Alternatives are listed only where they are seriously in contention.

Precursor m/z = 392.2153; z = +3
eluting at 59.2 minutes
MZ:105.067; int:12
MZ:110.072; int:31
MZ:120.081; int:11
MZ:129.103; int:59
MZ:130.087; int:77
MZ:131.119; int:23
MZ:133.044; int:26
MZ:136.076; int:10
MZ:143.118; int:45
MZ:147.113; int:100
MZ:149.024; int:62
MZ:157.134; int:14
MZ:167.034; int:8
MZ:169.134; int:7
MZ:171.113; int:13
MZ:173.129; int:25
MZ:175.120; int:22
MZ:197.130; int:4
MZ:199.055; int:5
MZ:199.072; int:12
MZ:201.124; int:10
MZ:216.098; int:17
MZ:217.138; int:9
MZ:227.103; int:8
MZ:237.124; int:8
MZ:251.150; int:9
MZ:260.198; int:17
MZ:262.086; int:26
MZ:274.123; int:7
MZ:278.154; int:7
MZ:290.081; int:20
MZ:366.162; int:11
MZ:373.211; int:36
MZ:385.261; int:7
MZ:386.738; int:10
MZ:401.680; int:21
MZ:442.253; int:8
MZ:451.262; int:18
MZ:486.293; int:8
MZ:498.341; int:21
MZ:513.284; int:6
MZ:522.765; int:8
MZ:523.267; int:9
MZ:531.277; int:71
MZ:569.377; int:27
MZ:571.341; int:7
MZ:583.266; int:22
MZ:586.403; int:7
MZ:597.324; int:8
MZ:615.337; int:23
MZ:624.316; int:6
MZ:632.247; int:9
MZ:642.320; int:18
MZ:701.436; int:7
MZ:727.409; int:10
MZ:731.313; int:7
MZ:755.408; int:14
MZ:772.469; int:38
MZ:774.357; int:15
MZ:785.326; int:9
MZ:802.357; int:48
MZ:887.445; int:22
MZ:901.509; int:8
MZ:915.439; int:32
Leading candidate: IC(+57.02)EADRVAIK (99%)
Modified residues: carbamidomethylation on C2; Theoretical neutral mass: 1173.6176 Da; Intensity explained: 43%; Bonds covered: 7 of 9; Protein match: Exportin-2 (CSE1L, P55060); Position in protein: 84-93; Residues whose order the peaks leave open: R6-A8
Fragment assignments:
147.113: y1
130.087: y1-NH3
531.277: y9 2+
129.103: y1-H2O
772.469: y7
915.439: b8
569.377: y5-NH3
133.044: imm. C(cam)
887.445: a8
451.262: y8 2+
260.198: y2
386.738: y7 2+
523.267: y9-NH3 2+ isotope
522.765: y9-NH3 2+
901.509: y8
442.253: y8-H2O 2+
274.123: b2
586.403: y5
701.436: y6

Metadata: The biological material was derived from Homo sapiens. Conditions of this sample: material: cell line; strain: A2780. Peptides were generated by digestion with trypsin. Frag. method: HCD.